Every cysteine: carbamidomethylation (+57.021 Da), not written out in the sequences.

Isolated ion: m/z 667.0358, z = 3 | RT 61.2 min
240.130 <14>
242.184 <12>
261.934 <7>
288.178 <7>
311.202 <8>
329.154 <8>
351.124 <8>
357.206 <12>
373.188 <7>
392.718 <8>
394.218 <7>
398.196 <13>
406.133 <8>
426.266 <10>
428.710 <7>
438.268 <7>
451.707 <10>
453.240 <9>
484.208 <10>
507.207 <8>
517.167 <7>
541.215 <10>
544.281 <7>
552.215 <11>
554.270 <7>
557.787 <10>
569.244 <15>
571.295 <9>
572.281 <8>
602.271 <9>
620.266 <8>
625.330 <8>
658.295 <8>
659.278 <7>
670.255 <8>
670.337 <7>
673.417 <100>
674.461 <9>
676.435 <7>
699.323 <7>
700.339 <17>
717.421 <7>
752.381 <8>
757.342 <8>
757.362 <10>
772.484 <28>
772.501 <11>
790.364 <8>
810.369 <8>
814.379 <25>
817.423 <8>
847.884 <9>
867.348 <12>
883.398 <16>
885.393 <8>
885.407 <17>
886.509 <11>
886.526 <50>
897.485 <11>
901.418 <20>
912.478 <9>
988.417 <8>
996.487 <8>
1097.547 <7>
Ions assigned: y7 = 673.42; y8 +V = 772.48; y9 +N = 886.53; b5 = 572.28; b6 +Q = 700.34; b7 +G = 757.36; b8 +G = 814.38; b9 +S = 901.42; y2-H2O = 242.18; b5-H2O = 554.27; b9-H2O = 883.40; b10-H2O = 996.49; internal-MIQ = 373.19; internal-IVNV = 426.27
Leading candidate: AMIQQQGGSIVNVGSIVGLK - strong, 90%
Calculated monoisotopic mass: 1998.0932 Da
Precursor error: -3.8 ppm
Cleavages seen: 8 of 19
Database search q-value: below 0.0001
Order taken from the database: A1-Q5, I10-V11, G14-K20

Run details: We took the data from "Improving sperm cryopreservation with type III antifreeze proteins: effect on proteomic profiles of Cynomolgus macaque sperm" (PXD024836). Recorded for this sample: organism: Macaca fascicularis; material: sperm. Enzyme used for proteolysis: trypsin. The instrument in this experiment was timsTOF Pro.